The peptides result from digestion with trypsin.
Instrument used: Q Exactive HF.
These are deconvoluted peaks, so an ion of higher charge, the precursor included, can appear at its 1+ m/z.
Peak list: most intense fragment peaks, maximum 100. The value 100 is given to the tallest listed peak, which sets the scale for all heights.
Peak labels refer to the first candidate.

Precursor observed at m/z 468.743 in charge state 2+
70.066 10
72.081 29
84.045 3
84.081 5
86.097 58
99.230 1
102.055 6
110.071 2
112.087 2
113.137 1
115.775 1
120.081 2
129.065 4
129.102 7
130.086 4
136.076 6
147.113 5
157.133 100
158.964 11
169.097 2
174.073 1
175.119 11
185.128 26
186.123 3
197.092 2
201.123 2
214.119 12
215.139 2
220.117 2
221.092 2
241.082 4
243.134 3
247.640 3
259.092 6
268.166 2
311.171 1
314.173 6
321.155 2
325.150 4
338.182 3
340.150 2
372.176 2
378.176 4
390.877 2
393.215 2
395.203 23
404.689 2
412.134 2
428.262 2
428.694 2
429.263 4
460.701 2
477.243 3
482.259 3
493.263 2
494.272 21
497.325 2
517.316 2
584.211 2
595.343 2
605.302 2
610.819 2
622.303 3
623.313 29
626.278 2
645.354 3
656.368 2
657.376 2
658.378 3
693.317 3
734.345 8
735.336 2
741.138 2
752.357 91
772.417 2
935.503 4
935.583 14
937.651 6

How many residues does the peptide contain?
Residue count: 8.

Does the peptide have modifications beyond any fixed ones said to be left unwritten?
No, there is none to report.

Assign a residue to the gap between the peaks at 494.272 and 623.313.
A residue mass of 129.043, that of glutamate (E), matches the observed gap of 129.041.

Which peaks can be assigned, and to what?
175.119 = y1 +R, 338.182 = y2 +Y, 395.203 = y3 +G, 494.272 = y4 +V, 247.640 = y4^2+, 623.313 = y5 +E, 752.357 = y6 +E, 185.128 = b2 +AI, 314.173 = b3 +E, 321.155 = y2-NH3, 378.176 = y3-NH3, 477.243 = y4-NH3, 605.302 = y5-H2O, 734.345 = y6-H2O, 735.336 = y6-NH3, 157.133 = a2, 215.139 = int IE-CO, 221.092 = int GY, 241.082 = int EE-H2O, 243.134 = int IE, 259.092 = int EE, 372.176 = int IEE, 72.081 = immonium V, 84.045 = immonium E-H2O, 86.097 = immonium L/I, 102.055 = immonium E, 112.087 = immonium R-NH3, 136.076 = immonium Y

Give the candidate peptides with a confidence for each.
1) AIEEVGYR - 0.99

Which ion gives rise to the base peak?
m/z 157.133 is assigned as a2, that is, the first 2 residues (AI), charge 1+, minus CO.

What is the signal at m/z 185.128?
m/z: 185.128 | Ion: b2 | Description: the first 2 residues (AI), charge 1+

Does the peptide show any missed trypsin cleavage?
No, none.

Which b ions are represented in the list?
b2 and b3.